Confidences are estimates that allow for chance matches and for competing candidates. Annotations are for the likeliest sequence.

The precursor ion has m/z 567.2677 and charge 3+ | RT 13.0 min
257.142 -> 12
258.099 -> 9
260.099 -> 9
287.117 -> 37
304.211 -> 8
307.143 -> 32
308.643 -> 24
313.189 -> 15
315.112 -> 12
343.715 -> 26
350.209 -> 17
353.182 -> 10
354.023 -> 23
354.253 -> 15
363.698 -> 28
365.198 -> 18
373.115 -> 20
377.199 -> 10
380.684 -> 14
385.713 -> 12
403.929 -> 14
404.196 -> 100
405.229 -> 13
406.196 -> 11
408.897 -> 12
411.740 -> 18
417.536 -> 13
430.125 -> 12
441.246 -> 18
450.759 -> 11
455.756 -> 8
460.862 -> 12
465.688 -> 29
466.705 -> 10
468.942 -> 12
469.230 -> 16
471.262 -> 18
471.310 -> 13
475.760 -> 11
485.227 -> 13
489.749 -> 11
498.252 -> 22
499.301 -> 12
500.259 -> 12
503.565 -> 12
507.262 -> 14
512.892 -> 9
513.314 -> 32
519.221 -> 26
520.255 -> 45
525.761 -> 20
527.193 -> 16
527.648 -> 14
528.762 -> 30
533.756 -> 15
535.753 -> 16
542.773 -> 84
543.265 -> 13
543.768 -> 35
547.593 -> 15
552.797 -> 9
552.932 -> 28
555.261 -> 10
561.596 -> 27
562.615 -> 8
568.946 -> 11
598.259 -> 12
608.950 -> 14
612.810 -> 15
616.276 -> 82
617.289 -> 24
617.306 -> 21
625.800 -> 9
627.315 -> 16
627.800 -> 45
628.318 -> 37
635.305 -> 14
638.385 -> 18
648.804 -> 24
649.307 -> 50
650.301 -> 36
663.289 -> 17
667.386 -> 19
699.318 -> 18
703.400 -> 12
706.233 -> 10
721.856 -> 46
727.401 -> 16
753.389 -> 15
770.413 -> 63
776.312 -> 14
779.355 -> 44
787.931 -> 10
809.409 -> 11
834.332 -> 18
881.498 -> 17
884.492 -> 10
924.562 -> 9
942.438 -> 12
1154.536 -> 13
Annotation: 307.143 [y2+ +C(cam)K] | 404.196 [y3+ +P] | 519.221 [y4+ +D] | 616.276 [y5+ +P] | 308.643 [y5++] | 776.312 [y6+ +C(cam)] | 465.688 [y8++ +PG] | 721.856 [y12++] | 779.355 [y13++ +D] | 770.413 [b6+] | 385.713 [b6++] | 542.773 [b9++ +PGC(cam)] | 648.804 [b11++ +PD] | 598.259 [y5-H2O+] | 753.389 [b6-NH3+] | 377.199 [b6-NH3++] | 533.756 [b9-H2O++] | 561.596 [precursor-NH3+++] | 315.112 [internal-PGC(cam)] | 373.115 [internal-C(cam)PD] | 499.301 [internal-DKRV] | 513.314 [internal-KRVE] | 527.193 [internal-PGC(cam)PD]
Putative peptide: (carb)-VDKRVEPGC(cam)PDPC(cam)K
Match confidence: moderate
Close rivals: none close
Neutral mass: 1698.781 Da

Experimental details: The analysed material came from Ovis aries. The digestion used trypsin. The measurements were made on timsTOF Pro.